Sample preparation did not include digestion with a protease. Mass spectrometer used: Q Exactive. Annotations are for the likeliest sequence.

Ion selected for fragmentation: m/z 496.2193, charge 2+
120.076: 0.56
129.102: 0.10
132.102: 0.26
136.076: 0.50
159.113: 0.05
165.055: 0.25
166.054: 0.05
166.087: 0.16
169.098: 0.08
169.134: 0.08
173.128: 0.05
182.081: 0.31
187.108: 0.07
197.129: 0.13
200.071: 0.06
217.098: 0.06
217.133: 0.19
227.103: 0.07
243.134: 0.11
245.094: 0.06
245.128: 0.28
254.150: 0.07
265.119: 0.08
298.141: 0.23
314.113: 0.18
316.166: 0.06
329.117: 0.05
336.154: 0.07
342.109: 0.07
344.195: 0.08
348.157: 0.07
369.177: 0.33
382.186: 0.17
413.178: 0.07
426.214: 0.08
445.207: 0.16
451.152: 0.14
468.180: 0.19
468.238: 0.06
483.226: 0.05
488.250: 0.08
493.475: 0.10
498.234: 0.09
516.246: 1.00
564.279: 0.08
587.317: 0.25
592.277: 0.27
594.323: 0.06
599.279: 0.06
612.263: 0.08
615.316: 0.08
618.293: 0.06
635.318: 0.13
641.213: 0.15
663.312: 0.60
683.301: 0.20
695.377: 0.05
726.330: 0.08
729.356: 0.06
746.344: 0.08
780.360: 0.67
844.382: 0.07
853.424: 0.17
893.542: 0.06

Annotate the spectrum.
182.081 y1 +Y
329.117 y2 +M[Oxidation]
245.128 b2 +FP
316.166 b3 +A
445.207 b4 +E
592.277 b5 +F
663.312 b6 +A
265.119 y2-CH4SO
336.154 y3-CH4SO
483.226 y4-CH4SO
612.263 y5-CH4SO
683.301 y6-CH4SO
780.360 y7-CH4SO
217.133 a2
564.279 a5
635.318 a6
298.141 internal PAE
348.157 internal AEF
516.246 internal PAEFA
136.076 imm. Y

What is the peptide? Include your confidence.
FPAEFAM[Oxidation]Y (0.95)

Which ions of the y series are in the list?
y1 and y2.

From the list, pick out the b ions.
b2, b3, b4, b5 and b6.